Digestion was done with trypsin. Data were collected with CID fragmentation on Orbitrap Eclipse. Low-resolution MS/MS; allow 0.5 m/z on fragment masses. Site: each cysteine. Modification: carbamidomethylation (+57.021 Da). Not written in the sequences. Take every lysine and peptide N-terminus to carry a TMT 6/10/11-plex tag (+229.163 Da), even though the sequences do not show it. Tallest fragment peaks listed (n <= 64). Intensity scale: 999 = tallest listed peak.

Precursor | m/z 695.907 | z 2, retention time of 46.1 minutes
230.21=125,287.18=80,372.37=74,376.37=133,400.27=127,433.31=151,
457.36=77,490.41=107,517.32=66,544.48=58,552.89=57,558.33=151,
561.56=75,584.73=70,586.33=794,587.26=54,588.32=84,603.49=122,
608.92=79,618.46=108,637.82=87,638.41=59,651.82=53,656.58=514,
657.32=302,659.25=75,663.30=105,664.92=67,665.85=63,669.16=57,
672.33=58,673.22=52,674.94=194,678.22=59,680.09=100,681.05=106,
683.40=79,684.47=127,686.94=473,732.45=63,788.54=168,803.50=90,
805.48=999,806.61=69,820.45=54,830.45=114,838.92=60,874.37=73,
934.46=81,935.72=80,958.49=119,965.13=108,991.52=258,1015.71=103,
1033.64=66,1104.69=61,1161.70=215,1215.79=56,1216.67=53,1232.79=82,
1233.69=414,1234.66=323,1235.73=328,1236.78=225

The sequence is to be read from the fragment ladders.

For precursor m/z 695.907 and charge 2+: neutral mass 1389.799 Da.

y series, read from the C-terminus, beginning at water plus a proton (19.018):
y1 376.37: +357.35 = K(+229.16)
y2 433.31: +56.94 = G
y ion 805.48: +372.17 = maybe W + W
y ion 934.46: +128.98 = E
y ion 991.52: +57.06 = G
y ion 1104.69: +113.17 = L/I
Step from the final y ion to the whole peptide (MH+): 286.12 = G with the terminal +229.16

Reading the b ions from the N-terminus, with a proton (1.007) as the start:
b1 287.18: +286.17 = G with the terminal +229.16
b2 400.27: +113.09 = L/I
b3 457.36: +57.09 = G
b4 586.33: +128.97 = E
b5 683.40: +97.07 = P
b6 830.45: +147.05 = F
b7 958.49: +128.04 = Q
Gap between the last b ion and the whole peptide (MH+, less water): 414.31 = possibly G + K(+229.16)

So the match is GIGEPFQGK, and its mass works out to 1389.802 Da. The ladders do not distinguish L from I.

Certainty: 0.99
Explained peaks: 287.18 b1; 372.37 a2; 376.37 y1; 400.27 b2; 433.31 y2; 457.36 b3; 552.89 y8^2+; 558.33 a4; 586.33 b4; 587.26 b4 isotope; 683.40 b5; 686.94 parent-18^2+; 788.54 y5-17; 805.48 y5; 806.61 y5 isotope; 830.45 b6; 934.46 y6; 958.49 b7; 991.52 y7; 1104.69 y8